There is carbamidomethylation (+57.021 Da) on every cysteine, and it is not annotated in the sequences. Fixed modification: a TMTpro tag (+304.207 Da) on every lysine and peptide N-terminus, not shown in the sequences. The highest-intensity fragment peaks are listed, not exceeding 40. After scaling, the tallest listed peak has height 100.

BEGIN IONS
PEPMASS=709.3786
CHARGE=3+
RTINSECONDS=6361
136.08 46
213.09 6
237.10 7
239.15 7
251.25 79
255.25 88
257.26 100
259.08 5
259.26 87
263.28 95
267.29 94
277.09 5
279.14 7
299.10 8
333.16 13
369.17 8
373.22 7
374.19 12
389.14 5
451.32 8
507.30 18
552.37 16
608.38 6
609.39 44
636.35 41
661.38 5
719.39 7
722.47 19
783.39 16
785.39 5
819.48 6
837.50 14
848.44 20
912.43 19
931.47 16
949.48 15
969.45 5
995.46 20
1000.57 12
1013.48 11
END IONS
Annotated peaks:
451.32	y1 +K
552.37	y2 +T
609.39	y3 +G
722.47	y4 +L
837.50	y5 +D
1000.57	y6 +Y
507.30	b2 +TT
636.35	b3 +E
783.39	b4 +M[Oxidation]
912.43	b5 +E
1013.48	b6 +T
819.48	y5-18
719.39	b4-64
848.44	b5-64
949.48	b6-64
995.46	b6-18
136.08	immonium Y
Top hit: TTEM[Oxidation]ETIYDLGTK
Posterior probability: 99%
Modifications: oxidation on M4
Formula: C80[13C]14H154N16[15N]4O32S
Monoisotopic mass: 2125.1110 Da
Mass error: +1.4 ppm
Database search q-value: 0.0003
Order not shown by the fragments: T1-T2

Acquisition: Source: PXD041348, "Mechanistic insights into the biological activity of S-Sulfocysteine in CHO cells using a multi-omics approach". In terms of species, the sample is from Cricetulus griseus. Sample conditions: run type: fraction series; strain: CHO-K1 GS; material: cells; extract: tryptic peptides, high pH reversed-phase fraction; fraction: fraction 2. The proteins underwent trypsin digestion. Data were collected on timsTOF Pro.